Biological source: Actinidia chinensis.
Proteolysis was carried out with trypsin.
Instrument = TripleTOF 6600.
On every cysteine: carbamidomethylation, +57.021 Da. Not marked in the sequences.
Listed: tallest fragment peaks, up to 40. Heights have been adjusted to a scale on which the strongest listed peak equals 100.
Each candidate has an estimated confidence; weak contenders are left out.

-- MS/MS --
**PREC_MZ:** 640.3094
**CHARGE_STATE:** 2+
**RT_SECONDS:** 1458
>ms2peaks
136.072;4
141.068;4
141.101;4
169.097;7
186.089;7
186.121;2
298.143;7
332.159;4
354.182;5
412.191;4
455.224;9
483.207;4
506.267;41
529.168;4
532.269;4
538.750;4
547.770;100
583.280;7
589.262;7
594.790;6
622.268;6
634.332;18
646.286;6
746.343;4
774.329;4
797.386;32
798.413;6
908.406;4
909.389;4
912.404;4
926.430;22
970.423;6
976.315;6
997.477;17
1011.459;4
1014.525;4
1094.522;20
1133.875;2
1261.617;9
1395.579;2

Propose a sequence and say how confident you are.
#1 GGAPAEYQPSFR - 99%

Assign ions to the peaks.
506.27 y4; 634.33 y5; 797.39 y6; 926.43 y7; 997.48 y8; 1094.52 y9; 547.77 y9++; 583.28 y10++; 186.09 b3; 354.18 b5; 646.29 b7; 774.33 b8; 746.34 a8; 141.10 int AP-CO; 169.10 int AP; 332.16 int PSF; 589.26 int PAEYQ